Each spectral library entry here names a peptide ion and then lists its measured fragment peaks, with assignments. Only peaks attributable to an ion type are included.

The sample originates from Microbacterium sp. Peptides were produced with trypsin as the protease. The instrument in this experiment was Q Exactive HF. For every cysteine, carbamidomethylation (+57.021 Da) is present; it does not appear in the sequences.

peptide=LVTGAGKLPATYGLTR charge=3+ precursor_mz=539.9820
878.473,100 y8+
185.165,98 a2+
186.124,29 y3-H2O++
213.160,29 b2+
136.076,24 immonium Y
991.555,24 y9+
446.272,16 y4+
710.387,11 y6+
609.332,10 y5+
159.076,9 internal TG
175.119,9 y1+
287.134,6 internal TGAG
781.417,5 y7+
201.123,5 internal VT
257.160,5 internal AGK
230.113,5 internal TGA
173.128,5 internal VT-CO
299.209,3 internal GKL
169.096,3 internal PA
131.082,2 internal TG-CO
370.247,2 internal AGKL
259.140,2 y2-NH3+
141.102,2 internal PA-CO
276.167,2 y2+
129.066,2 internal GA
1176.672,1 y11+
212.104,1 internal TGA-H2O
389.250,1 y3+
740.462,1 b8+
627.379,1 b7+
Assignment confidence: 0.99

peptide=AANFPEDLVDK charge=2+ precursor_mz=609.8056
86.097,100 immonium L/I
815.410,73 y7+
120.081,59 immonium F
257.124,48 b3+
87.056,45 immonium N
143.081,43 b2+
115.087,36 a2+
185.165,27 internal LV-CO
129.102,21 y1-H2O+
262.139,12 y2+
147.112,11 y1+
213.159,10 internal LV
962.478,9 y8+
342.128,8 internal PED
186.087,8 internal AN
Assignment confidence: 0.99

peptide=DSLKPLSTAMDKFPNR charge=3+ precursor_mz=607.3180
386.215,100 y3+
533.286,81 y4+
175.119,79 y1+
776.409,59 y6+
661.381,55 y5+
1166.565,51 y10+
907.450,43 y7+
298.140,28 b3-H2O+
978.482,23 y8+
175.072,14 a2+
203.066,14 b2+
1079.529,14 y9+
298.176,12 internal PLS
842.466,8 b8+
Assignment confidence: 0.99

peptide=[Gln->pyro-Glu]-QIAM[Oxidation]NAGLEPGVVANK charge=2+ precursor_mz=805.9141
684.404,100 y7+
628.272,59 b6+
129.102,47 y1-H2O+
983.548,42 y10+
332.193,41 y3+
431.261,41 y4+
333.122,29 internal AM[Oxidation]N
557.241,25 b5+
685.298,25 b7+
261.156,24 y2+
813.448,24 y8+
443.196,23 b4+
296.161,22 b3+
147.113,21 y1+
1168.626,18 y12+
254.150,16 internal PGV
668.267,16 b7-NH3+
219.080,15 internal AM[Oxidation]
1054.586,9 y11+
262.086,9 internal M[Oxidation]N
353.221,8 internal PGVV
795.432,7 y8-H2O+
564.281,6 b6-CH4SO+
926.530,6 y9+
171.113,5 internal GL
404.163,5 internal AM[Oxidation]NA
Assignment confidence: 0.99

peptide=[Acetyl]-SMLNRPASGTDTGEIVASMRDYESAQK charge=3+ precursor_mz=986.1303
1459.653,100 b14+
1172.540,83 b11+
258.145,66 y2-NH3+
433.240,64 y4+
275.172,52 y2+
1285.575,51 y11+
644.319,47 b5+
1384.654,45 y12+
257.160,40 y2-H2O+
243.080,39 b2-H2O+
261.090,27 b2+
1572.742,25 b15+
374.172,24 b3+
1330.605,23 b13+
725.348,22 y6+
1214.550,21 y10+
812.411,20 b7+
1268.560,12 y11-NH3+
346.209,11 y3+
899.435,10 b8+
293.113,10 internal YE
1057.515,9 b10+
288.121,9 internal TGE
1497.749,8 y13+
1127.525,8 y9+
1273.589,7 b12+
Assignment confidence: 0.99